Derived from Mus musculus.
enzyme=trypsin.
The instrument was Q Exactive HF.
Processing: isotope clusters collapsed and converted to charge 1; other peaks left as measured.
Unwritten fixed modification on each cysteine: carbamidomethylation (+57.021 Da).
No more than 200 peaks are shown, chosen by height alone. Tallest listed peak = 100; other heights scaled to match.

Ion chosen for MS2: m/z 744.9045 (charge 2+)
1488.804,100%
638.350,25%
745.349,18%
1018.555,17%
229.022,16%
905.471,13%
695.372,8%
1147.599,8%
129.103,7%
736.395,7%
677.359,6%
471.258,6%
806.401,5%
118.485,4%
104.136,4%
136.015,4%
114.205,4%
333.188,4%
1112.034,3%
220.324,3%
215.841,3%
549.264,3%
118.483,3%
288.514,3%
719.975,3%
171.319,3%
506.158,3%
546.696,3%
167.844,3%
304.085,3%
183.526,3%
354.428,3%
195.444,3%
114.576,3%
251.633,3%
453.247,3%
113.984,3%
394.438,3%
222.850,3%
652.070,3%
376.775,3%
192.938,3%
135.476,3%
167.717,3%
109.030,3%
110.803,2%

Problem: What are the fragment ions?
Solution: 333.19 (y3); 549.26 (y5); 677.36 (y6); 806.40 (y7); 905.47 (y8); 1018.56 (y9); 1147.60 (y10); 638.35 (y11++); 695.37 (y12++); 471.26 (b4); 736.40 (p-NH3++); 1488.80 (p)

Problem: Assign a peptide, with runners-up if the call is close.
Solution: {"VNKELVEKSEASR": "99%"}